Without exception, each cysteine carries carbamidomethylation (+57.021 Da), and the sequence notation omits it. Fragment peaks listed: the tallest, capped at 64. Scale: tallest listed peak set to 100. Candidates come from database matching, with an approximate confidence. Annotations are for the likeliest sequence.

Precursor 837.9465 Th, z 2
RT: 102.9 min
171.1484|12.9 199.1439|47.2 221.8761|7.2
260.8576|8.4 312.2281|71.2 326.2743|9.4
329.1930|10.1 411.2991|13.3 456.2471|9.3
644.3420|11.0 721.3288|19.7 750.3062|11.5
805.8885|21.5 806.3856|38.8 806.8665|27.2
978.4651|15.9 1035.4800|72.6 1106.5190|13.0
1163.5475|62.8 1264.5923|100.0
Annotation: 721.33 is y6, 978.47 is y9, 1035.48 is y10, 1106.52 is y11, 1163.55 is y12, 1264.59 is y13, 199.14 is b2, 312.23 is b3, 411.30 is b4, 171.15 is a2
Potential peptides:
* VVLVTGAGGSIGSELCR (prob. 99%)
PTMs: only the fixed ones
Monoisotopic mass: 1673.8771 Da
Error: +0.8 ppm
Bonds covered: 8 of 16

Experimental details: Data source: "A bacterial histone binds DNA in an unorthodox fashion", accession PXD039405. Experimental condition: organism: Bdellovibrio bacteriovorus; material: cells; extract: whole cell extract; method: Q Exactive, HCD, 120 min gradient. The digestion used trypsin. The fragmentation method was HCD.